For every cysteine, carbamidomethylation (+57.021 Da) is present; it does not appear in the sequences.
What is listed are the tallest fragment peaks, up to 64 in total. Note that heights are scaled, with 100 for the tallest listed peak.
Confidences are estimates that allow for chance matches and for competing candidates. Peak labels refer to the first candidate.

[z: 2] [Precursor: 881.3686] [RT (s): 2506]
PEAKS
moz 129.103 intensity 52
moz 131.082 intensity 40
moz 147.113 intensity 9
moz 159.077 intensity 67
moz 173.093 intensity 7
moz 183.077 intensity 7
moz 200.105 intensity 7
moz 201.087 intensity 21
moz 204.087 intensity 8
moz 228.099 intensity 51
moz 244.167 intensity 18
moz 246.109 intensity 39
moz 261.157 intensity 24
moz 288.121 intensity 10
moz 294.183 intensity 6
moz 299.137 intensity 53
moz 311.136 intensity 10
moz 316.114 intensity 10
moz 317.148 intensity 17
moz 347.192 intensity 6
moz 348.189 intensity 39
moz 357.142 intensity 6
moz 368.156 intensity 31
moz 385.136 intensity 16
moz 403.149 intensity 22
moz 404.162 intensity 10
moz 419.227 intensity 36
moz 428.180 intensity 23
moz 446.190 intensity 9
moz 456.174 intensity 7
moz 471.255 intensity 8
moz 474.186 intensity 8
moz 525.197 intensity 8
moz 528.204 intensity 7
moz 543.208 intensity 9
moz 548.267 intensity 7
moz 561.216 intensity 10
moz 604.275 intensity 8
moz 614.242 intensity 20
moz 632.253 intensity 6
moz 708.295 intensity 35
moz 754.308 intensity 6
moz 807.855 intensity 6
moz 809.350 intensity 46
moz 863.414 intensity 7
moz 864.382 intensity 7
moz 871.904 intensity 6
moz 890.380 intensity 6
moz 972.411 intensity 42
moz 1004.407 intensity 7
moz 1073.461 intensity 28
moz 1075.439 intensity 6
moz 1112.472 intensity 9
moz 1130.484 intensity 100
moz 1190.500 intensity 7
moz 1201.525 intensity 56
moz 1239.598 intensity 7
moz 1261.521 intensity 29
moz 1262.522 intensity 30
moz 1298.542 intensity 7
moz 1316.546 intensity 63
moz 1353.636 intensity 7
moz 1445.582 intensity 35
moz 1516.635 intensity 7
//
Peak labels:
- y1 +K, 147.113
- y2 +N, 261.157
- y3 +S, 348.189
- y4 +A, 419.227
- y5 +E, 548.267
- y6 +C, 708.295
- y7 +T, 809.350
- y8 +Y, 972.411
- y9 +T, 1073.461
- y10 +G, 1130.484
- y11 +A, 1201.525
- y12 +D, 1316.546
- y13 +E, 1445.582
- y14 +A, 1516.635
- b2 +SA, 159.077
- b3 +S, 246.109
- b4 +A, 317.148
- b5 +E, 446.190
- b6 +D, 561.216
- b7 +A, 632.253
- y1-H2O, 129.103
- y10-H2O, 1112.472
- y12-H2O, 1298.542
- b3-H2O, 228.099
- b4-H2O, 299.137
- b5-H2O, 428.180
- b6-H2O, 543.208
- b7-H2O, 614.242
- a2, 131.082
- int(AE-CO), 173.093
- int(AE-H2O), 183.077
- int(AE), 201.087
- int(SAE), 288.121
- int(AED), 316.114
- int(SAED), 403.149
Top candidate: SASAEDAGTYTCEASNK
Confidence: almost certain, 99%
Mods: only the fixed ones
Precursor mass error: +3.8 ppm
Explained intensity: 77%
Cleavages seen: 15 of 16
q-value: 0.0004
Protein's organism: Nematostella vectensis
Observed mass: 1760.723 Da
Termini: one end was not made by the enzyme

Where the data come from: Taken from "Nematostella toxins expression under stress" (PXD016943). Sample source (organism): Nematostella vectensis. The sample: material: whole polyps (3 females pooled); strain: North Carolina population; treatment: control (20 °C, normal conditions). The digestion used trypsin. MS/MS on Q Exactive, fragmentation by HCD.